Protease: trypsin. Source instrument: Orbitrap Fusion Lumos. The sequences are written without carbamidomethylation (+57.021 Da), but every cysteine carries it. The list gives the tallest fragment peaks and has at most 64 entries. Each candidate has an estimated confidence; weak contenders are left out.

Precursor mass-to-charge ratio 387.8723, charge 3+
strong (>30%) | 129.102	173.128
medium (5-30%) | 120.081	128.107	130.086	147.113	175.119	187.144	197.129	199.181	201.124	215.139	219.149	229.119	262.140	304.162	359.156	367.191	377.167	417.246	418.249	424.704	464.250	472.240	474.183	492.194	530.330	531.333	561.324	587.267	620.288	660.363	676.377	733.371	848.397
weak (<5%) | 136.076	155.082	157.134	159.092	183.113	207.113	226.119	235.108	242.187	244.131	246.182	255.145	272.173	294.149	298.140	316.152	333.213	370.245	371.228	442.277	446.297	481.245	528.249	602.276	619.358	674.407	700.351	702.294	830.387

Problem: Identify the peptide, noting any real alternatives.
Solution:
1. SIIDLKDDDK, probability 99%

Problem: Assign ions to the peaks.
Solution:
- y1-18, 129.102
- y1-17, 130.086
- y1, 147.113
- a2, 173.128
- b2-18, 183.113
- b2, 201.124
- internal ID, 229.119
- internal LK, 242.187
- y2-18, 244.131
- y2, 262.140
- y3-18, 359.156
- y6^2, 367.191
- y3, 377.167
- y7^2, 424.704
- y8-18^2, 472.240
- y4-18, 474.183
- y8^2, 481.245
- y4, 492.194
- y5-18, 602.276
- y5, 620.288
- y6, 733.371
- y7-18, 830.387
- y7, 848.397

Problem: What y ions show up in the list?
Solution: y1, y2, y3, y4, y5, y6, y7 and y8.

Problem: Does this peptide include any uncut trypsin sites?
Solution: No cut occurred after K6, so the count is 1.

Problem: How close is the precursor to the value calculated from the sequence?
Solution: With a calculated m/z of 387.8714, the error comes to +2.2 ppm.

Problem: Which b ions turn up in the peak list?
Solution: b2.